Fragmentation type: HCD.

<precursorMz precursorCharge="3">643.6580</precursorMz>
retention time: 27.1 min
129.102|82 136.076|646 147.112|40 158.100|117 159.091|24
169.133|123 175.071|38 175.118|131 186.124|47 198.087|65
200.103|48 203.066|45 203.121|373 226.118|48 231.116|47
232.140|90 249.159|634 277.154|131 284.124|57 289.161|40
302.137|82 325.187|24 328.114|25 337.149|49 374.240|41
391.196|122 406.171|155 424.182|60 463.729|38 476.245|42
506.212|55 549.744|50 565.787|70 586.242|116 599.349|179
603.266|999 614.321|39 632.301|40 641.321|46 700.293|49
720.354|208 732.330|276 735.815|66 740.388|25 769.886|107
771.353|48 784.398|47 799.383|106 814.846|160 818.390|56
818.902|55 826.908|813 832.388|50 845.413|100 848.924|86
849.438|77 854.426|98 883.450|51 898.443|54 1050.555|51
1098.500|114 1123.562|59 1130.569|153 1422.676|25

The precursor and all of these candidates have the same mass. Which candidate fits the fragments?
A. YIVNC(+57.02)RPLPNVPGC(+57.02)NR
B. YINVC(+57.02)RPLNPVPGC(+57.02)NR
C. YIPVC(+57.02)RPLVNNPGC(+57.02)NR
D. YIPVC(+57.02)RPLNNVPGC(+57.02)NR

B, which is YINVC(+57.02)RPLNPVPGC(+57.02)NR.

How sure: confident
Fragment annotation:
136.076 → Y immonium
175.118 → y1
249.159 → a2
277.154 → b2
289.161 → y2
302.137 → y5++
325.187 → PLN internal
391.196 → b3
506.212 → y4
565.787 → b9++
586.242 → y5-NH3
603.266 → y5
614.321 → b10++
720.354 → y12++
769.886 → y13++
799.383 → y7
818.390 → y14-NH3++
826.908 → y14++
883.450 → y15++
1123.562 → y10
1130.569 → b9
1422.676 → y12-NH3